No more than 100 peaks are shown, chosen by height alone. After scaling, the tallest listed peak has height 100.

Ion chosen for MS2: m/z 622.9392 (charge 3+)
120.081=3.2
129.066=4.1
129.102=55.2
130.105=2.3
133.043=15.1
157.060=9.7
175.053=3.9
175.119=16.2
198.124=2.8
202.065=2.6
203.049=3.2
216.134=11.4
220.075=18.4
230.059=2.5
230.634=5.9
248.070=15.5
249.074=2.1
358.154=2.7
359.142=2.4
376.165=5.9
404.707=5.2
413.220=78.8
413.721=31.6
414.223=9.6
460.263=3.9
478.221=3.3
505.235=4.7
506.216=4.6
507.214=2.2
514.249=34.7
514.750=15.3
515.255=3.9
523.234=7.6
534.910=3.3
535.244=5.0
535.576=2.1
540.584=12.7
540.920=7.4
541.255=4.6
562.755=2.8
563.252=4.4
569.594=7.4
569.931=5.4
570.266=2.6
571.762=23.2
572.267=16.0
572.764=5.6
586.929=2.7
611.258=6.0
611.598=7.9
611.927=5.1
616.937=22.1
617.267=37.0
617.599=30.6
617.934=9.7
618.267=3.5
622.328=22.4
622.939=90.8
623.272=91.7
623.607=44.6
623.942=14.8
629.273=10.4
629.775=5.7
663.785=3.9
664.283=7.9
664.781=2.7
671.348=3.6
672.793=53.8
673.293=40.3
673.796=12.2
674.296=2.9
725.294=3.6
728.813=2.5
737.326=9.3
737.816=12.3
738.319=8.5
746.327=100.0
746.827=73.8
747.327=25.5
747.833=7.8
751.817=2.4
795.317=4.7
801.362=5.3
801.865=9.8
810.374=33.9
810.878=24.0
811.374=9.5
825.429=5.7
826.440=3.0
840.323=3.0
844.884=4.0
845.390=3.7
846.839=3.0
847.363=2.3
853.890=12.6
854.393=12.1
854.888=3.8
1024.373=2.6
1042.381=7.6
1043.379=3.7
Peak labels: 175.119 y(1) +R, 460.263 y(3) +RE, 230.634 y(3)++, 825.429 y(6) +HVE, 413.220 y(6)++, 514.249 y(8)++ +SD, 571.762 y(9)++ +D, 629.273 y(10)++ +D, 672.793 y(11)++ +S, 746.327 y(12)++ +F, 810.374 y(13)++ +K, 540.584 y(13)+++, 853.890 y(14)++ +S, 569.594 y(14)+++, 248.070 b(2) +C[+57.0215]S, 376.165 b(3) +K, 523.234 b(4) +F, 725.294 b(6) +SD, 840.323 b(7) +D, 1042.381 b(9) +SD, 846.839 b(14)++, 671.348 y(5)-NH3, 404.707 y(6)-NH3++, 562.755 y(9)-H2O++, 563.252 y(9)-NH3++, 663.785 y(11)-H2O++, 664.283 y(11)-NH3++, 737.326 y(12)-H2O++, 737.816 y(12)-NH3++, 801.362 y(13)-H2O++, 801.865 y(13)-NH3++, 844.884 y(14)-H2O++, 230.059 b(2)-H2O, 358.154 b(3)-H2O, 359.142 b(3)-NH3, 1024.373 b(9)-H2O, 133.043 a(1), 220.075 a(2), 616.937 parent-H2O+++, 617.267 parent-NH3+++, 622.939 parent+++, 198.124 int SK-H2O, 216.134 int SK, 120.081 immonium F, 249.074 b(2) isotope, 413.721 y(6)++ isotope, 414.223 y(6)++ 2nd isotope, 514.750 y(8)++ isotope, 515.255 y(8)++ 2nd isotope, 540.920 y(13)+++ isotope, 541.255 y(13)+++ 2nd isotope, 569.931 y(14)+++ isotope, 570.266 y(14)+++ 2nd isotope, 572.267 y(9)++ isotope, 572.764 y(9)++ 2nd isotope, 617.599 parent-NH3+++ isotope, 617.934 parent-NH3+++ 2nd isotope, 618.267 parent-NH3+++ 3rd isotope, 623.272 parent+++ isotope, 623.607 parent+++ 2nd isotope, 623.942 parent+++ 3rd isotope, 629.775 y(10)++ isotope, 664.781 y(11)-NH3++ isotope, 673.293 y(11)++ isotope, 673.796 y(11)++ 2nd isotope, 674.296 y(11)++ 3rd isotope, 738.319 y(12)-NH3++ isotope, 746.827 y(12)++ isotope, 747.327 y(12)++ 2nd isotope, 747.833 y(12)++ 3rd isotope, 810.878 y(13)++ isotope, 811.374 y(13)++ 2nd isotope, 826.440 y(6) isotope, 845.390 y(14)-H2O++ isotope, 854.393 y(14)++ isotope, 854.888 y(14)++ 2nd isotope, 1043.379 b(9) isotope
Proposed peptide: C[+57.0215]SKFSDDSDHVERER, very high
PTMs: carbamidomethylation on C1 | Monoisotopic mass: 1865.7962 Da | Precursor mass error: -0.3 ppm | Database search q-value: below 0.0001 | Order not fixed by the main ion series: S8-D9, H10-E12, R13-E14

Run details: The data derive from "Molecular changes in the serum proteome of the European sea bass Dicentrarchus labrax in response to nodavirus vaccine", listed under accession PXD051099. The material is from Dicentrarchus labrax. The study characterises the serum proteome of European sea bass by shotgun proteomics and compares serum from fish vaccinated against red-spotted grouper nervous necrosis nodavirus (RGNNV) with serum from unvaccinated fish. Serum proteins run briefly into SDS-PAGE, excised as a single band, trypsin digested; peptides separated by reverse-phase nanoLC (Vanquish Neo) and analysed label-free on an Orbitrap Exploris 480. Sample details: material: blood serum. Digest: trypsin. Instrument for these spectra: Orbitrap Exploris 480.